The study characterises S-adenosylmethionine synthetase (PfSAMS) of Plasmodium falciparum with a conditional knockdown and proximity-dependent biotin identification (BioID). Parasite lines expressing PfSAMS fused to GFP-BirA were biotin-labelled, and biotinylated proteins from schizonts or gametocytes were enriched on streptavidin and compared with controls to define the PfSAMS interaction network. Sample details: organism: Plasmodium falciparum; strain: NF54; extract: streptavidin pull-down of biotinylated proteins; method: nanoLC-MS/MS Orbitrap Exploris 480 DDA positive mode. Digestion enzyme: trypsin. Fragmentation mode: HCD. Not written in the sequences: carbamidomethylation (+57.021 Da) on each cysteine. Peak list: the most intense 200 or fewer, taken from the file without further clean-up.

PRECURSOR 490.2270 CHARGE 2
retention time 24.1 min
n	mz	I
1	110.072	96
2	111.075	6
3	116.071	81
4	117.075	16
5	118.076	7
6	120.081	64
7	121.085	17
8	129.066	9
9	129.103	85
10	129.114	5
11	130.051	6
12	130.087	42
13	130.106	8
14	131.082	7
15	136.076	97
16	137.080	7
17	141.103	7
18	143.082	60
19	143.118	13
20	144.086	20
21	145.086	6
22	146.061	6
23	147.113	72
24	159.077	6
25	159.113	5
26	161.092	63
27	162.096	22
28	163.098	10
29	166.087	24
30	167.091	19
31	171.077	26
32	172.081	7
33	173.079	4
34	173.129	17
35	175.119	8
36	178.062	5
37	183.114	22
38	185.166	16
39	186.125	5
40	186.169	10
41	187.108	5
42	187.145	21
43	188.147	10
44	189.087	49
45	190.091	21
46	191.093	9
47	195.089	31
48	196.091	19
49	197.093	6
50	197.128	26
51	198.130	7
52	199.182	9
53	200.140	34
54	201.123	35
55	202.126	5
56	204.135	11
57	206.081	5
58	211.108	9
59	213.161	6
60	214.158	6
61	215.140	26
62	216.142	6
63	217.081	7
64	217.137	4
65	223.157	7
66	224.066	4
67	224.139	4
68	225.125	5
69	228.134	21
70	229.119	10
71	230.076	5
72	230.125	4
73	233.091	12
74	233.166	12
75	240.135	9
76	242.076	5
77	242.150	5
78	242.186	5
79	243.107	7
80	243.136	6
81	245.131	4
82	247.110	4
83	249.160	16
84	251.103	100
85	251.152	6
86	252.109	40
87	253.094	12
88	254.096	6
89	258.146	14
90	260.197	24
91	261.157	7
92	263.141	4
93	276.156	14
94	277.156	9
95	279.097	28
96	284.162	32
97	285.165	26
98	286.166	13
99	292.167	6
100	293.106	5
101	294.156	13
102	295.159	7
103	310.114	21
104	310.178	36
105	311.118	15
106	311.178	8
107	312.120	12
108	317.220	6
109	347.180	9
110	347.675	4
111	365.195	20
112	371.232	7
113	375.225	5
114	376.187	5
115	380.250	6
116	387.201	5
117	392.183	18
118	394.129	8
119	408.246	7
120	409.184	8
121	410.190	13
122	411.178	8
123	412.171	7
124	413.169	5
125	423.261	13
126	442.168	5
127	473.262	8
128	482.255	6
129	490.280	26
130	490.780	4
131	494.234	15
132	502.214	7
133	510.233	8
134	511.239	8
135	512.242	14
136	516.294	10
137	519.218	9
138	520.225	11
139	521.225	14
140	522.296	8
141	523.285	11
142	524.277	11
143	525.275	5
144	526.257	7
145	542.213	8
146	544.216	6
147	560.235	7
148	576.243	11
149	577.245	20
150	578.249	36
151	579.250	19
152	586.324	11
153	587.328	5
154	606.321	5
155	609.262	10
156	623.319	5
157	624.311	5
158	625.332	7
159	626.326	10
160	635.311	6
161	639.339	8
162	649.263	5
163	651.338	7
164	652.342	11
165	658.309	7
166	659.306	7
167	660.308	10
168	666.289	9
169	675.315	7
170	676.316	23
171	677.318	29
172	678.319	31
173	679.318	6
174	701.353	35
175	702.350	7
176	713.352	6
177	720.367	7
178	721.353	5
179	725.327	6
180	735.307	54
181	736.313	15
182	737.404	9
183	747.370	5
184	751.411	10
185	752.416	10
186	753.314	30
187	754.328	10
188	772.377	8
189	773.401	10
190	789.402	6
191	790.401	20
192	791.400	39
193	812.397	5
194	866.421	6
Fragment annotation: 251.103: a2, 136.076: imm Y, 129.103: y1-H2O, 147.113: y1, 130.087: y1-NH3, 252.109: a2 isotope, 310.178: y2, 701.353: y5, 279.097: b2, 392.183: int(DYL), 423.261: y3, 586.324: y4, 311.178: y2 isotope, 394.129: b3, 137.080: imm Y isotope, 702.350: y5 isotope, 292.167: y2-H2O, 587.328: y4 isotope
ID: DYDYLYK [95%]
Modified residues: none
Chemical formula: C47H62N8O15
Monoisotopic mass: 978.4335 Da
Explained intensity: 21%
Bond coverage: 5 of 6
Stretches of unproven order: D1-Y2